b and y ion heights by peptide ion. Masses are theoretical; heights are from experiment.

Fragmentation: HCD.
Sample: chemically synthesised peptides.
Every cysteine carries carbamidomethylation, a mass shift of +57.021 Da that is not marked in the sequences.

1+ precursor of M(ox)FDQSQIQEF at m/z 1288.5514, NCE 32
166.086 180 = y1
295.111 879 = b2
410.138 999 = b3
423.187 140 = y3
536.271 50 = y4
538.197 909 = b4
625.229 509 = b5
753.287 330 = b6
866.371 140 = b7

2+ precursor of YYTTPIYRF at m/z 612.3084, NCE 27
166.086 30 = y1
322.187 30 = y2
327.134 320 = b2
348.197 130 = y5++
398.721 20 = y6++
428.182 100 = b3
485.251 30 = y3
529.229 20 = b4
529.769 20 = b8++
598.335 30 = y4
695.388 919 = y5
796.435 310 = y6
897.483 999 = y7
1060.546 90 = y8

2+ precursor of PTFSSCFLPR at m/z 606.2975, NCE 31
175.119 120 = y1
199.108 340 = b2
272.172 200 = y2
346.176 40 = b3
385.256 50 = y3
433.208 40 = b4
532.324 70 = y4
692.355 140 = y5
779.387 310 = y6
866.419 659 = y7
1013.487 999 = y8
1114.535 629 = y9

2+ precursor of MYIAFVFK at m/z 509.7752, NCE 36
147.113 300 = y1
294.181 999 = y2
295.111 350 = b2
393.250 310 = y3
408.195 40 = b3
540.318 260 = y4
611.355 460 = y5
724.439 490 = y6
887.503 160 = y7

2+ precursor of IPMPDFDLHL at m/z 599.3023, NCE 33
211.144 250 = b2
269.161 290 = y2
342.185 40 = b3
382.245 120 = y3
428.714 260 = y7++
494.234 50 = y8++
497.272 30 = y4
533.755 20 = b9++
542.760 110 = y9++
644.340 90 = y5
759.367 70 = y6
816.360 90 = b7
856.420 999 = y7
929.444 50 = b8
987.460 200 = y8
1084.513 110 = y9

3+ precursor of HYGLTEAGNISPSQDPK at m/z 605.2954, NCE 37
147.113 300 = y1
244.166 999 = y2
301.130 270 = b2
336.172 50 = y6++
358.151 70 = b3
359.193 70 = y3
386.685 50 = b7++
415.196 30 = b8++
471.235 160 = b4
487.251 50 = y4
528.759 40 = b10++
557.280 40 = y11++
572.283 130 = b5
574.283 130 = y5
671.336 769 = y6
672.326 170 = y13++
701.325 470 = b6
758.368 569 = y7
772.362 200 = b7
829.384 230 = b8
871.452 80 = y8
943.427 559 = b9
1056.511 40 = b10

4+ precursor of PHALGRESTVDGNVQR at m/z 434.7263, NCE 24
175.119 170 = y1
201.627 90 = y3++
235.119 240 = b2
258.648 20 = y4++
287.159 20 = y5++
303.178 669 = y2
306.156 20 = b3
388.532 20 = b11+++
402.246 390 = y3
424.722 110 = b8++
475.246 999 = b9++
516.289 160 = y4
524.780 370 = b10++
573.310 200 = y5
582.294 270 = b11++
610.805 380 = b12++
659.329 210 = y12++
667.826 370 = b13++
688.337 210 = y6
949.485 20 = b9

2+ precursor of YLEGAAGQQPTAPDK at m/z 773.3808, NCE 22
147.113 40 = y1
277.155 230 = b2
359.193 999 = y3
406.197 140 = b3
430.230 110 = y4
531.277 50 = y5
534.256 120 = b5
605.293 160 = b6
628.330 350 = y6
635.307 300 = y13++
662.314 50 = b7
790.373 70 = b8
884.447 60 = y8
918.432 220 = b9
941.469 360 = y9
1012.506 350 = y10
1083.543 60 = y11
1116.532 50 = b11
1140.564 270 = y12
1187.569 500 = b12
1269.607 230 = y13

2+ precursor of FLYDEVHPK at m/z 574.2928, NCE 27
147.113 20 = y1
244.166 100 = y2
261.160 300 = b2
381.224 50 = y3
424.223 20 = b3
444.217 120 = y7++
480.293 40 = y4
500.759 80 = y8++
539.250 10 = b4
609.336 70 = y5
724.362 250 = y6
887.426 999 = y7
904.420 50 = b7
1000.510 90 = y8

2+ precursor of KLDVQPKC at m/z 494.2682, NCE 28
179.048 679 = y1
242.186 120 = b2
307.143 90 = y2
357.213 160 = b3
404.196 999 = y3
456.282 90 = b4
532.255 110 = y4
584.340 400 = b5
631.323 170 = y5
681.393 90 = b6
746.350 759 = y6
809.488 370 = b7
859.434 559 = y7

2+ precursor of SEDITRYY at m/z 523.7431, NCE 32
182.081 40 = y1
217.082 340 = b2
332.109 280 = b3
345.145 40 = y2
501.246 80 = y3
602.293 460 = y4
702.342 70 = b6
715.377 330 = y5
830.404 999 = y6
865.405 20 = b7
959.447 50 = y7

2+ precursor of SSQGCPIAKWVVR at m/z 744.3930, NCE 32
175.071 10 = b2
175.119 110 = y1
274.187 30 = y2
303.130 40 = b3
360.151 120 = b4
373.256 50 = y3
484.806 100 = y8++
520.182 50 = b5
559.335 150 = y4
564.821 80 = y9++
593.332 50 = y10++
657.361 70 = y11++
687.430 100 = y5
700.877 70 = y12++
758.467 210 = y6
871.551 50 = y7
929.451 10 = b9
968.604 999 = y8
1128.635 90 = y9
1185.656 280 = y10
1313.667 20 = b12

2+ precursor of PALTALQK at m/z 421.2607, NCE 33
147.113 529 = y1
169.097 999 = b2
275.171 390 = y2
282.181 240 = b3
383.229 90 = b4
388.255 300 = y3
454.266 350 = b5
459.293 270 = y4
560.340 480 = y5
567.350 80 = b6
673.424 609 = y6
744.461 709 = y7